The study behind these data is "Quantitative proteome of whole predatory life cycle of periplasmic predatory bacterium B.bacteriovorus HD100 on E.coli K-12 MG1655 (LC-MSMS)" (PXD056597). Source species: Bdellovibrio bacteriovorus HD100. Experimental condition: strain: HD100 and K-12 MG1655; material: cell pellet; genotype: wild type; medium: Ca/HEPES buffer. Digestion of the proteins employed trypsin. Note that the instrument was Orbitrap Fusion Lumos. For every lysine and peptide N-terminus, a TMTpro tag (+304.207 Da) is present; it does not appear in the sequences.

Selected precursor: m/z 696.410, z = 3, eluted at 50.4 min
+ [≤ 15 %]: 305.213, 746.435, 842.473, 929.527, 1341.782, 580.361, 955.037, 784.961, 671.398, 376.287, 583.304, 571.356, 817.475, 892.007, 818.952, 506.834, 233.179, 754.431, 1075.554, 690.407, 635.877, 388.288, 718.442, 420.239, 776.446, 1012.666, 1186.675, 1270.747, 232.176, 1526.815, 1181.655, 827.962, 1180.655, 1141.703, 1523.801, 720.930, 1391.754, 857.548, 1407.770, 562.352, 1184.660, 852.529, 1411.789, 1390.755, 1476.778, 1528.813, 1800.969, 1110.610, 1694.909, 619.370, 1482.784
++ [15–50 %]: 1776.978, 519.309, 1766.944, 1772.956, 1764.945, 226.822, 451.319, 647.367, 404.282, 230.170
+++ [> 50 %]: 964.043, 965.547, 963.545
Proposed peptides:
#1 VDQVAEEKEK (confident)
Calculated mass: 2086.2092 Da
Share of listed intensity explained: 36%
Bond coverage: 9 of 9
Protein match: Ribosome-recycling factor (frr, P61302)
Residues: 172-181
Protein's organism: Bdellovibrio bacteriovorus
Measured neutral mass: 2086.208 Da
Order taken from the database: none
Peak labels: 451.319 -> y1 | 580.361 -> y2 | 1012.666 -> y3 | 506.834 -> y3++ | 1141.703 -> y4 | 571.356 -> y4++ | 1270.747 -> y5 | 635.877 -> y5++ | 1341.782 -> y6 | 671.398 -> y6++ | 720.930 -> y7++ | 784.961 -> y8++ | 842.473 -> y9++ | 404.282 -> b1 | 519.309 -> b2 | 647.367 -> b3 | 746.435 -> b4 | 817.475 -> b5 | 1075.554 -> b7 | 754.431 -> b8++ | 818.952 -> b9++ | 562.352 -> y2-H2O | 776.446 -> y8-NH3++ | 376.287 -> a1 | 619.370 -> a3 | 718.442 -> a4 | 690.407 -> p-H2O+++ | 305.213 -> cleaved tag